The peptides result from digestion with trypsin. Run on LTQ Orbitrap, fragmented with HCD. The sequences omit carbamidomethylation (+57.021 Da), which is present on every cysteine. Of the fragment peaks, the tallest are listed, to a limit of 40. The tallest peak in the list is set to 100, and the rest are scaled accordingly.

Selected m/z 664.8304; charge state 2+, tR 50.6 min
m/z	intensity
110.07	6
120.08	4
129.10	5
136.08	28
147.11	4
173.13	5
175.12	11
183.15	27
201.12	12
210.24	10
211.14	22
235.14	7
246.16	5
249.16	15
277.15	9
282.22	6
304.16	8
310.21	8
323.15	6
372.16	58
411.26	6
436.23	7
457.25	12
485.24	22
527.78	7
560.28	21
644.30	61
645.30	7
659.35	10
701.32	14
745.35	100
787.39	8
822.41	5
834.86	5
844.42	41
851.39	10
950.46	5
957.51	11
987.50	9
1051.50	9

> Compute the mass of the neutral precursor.
The expression (m/z − 1.00728) × 2 evaluates to 1327.646 Da.

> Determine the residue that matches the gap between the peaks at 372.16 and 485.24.
The peaks are 113.08 apart, matching leucine or isoleucine (L/I) with residue mass 113.08.

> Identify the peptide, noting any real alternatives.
{"[-17.0265]-QYPLVTPNEER": 0.99}

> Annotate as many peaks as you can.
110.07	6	n/a
120.08	4	n/a
129.10	5	n/a
136.08	28	imm Y
147.11	4	n/a
173.13	5	VT-CO internal
175.12	11	y_1
183.15	27	PL-CO internal
201.12	12	VT internal
210.24	10	n/a
211.14	22	PL internal
235.14	7	n/a
246.16	5	n/a
249.16	15	n/a
277.15	9	n/a
282.22	6	n/a
304.16	8	y_2
310.21	8	PLV internal
323.15	6	n/a
372.16	58	b_3
411.26	6	PLVT internal
436.23	7	n/a
457.25	12	a_4
485.24	22	b_4
527.78	7	y_9++
560.28	21	n/a
644.30	61	y_5
645.30	7	n/a
659.35	10	n/a
701.32	14	n/a
745.35	100	y_6
787.39	8	n/a
822.41	5	n/a
834.86	5	n/a
844.42	41	y_7
851.39	10	n/a
950.46	5	n/a
957.51	11	y_8
987.50	9	n/a
1051.50	9	n/a

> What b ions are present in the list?
b3 and b4.

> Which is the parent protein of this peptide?
Coatomer subunit beta' (COPB2, P35606), residues 823 to 833.